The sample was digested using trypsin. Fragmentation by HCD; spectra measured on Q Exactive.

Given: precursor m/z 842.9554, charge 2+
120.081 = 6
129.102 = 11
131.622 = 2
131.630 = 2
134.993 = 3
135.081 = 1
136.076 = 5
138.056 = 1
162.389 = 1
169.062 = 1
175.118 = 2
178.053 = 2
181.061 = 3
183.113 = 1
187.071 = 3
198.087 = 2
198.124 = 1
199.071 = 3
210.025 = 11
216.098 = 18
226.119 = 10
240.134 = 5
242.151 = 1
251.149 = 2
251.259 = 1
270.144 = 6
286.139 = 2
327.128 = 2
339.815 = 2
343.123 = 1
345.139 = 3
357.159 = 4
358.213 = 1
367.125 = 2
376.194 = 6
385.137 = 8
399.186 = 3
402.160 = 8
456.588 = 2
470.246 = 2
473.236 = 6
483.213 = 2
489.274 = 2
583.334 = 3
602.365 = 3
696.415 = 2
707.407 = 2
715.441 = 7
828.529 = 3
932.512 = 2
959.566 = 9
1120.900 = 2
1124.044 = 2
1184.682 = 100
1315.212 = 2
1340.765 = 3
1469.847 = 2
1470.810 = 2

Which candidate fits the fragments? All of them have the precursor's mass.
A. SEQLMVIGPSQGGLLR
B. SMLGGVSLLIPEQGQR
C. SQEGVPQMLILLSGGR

Answer: C

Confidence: 0.99
What each peak is: 1184.682 [y11] | 216.098 [b2] | 226.119 [PQ internal] | 959.566 [y9] | 402.160 [b4] | 385.137 [b4-NH3] | 715.441 [y7] | 376.194 [y4] | 357.159 [PQM internal] | 828.529 [y8] | 1340.765 [y13] | 187.071 [EG internal] | 199.071 [b2-NH3] | 602.365 [y6] | 345.139 [b3] | 327.128 [b3-H2O] | 175.118 [y1] | 489.274 [y5] | 198.087 [b2-H2O] | 286.139 [EGV internal] | 483.213 [b5-H2O] | 358.213 [MLI internal] | 198.124 [PQ-CO internal] | 169.062 [EG-H2O internal]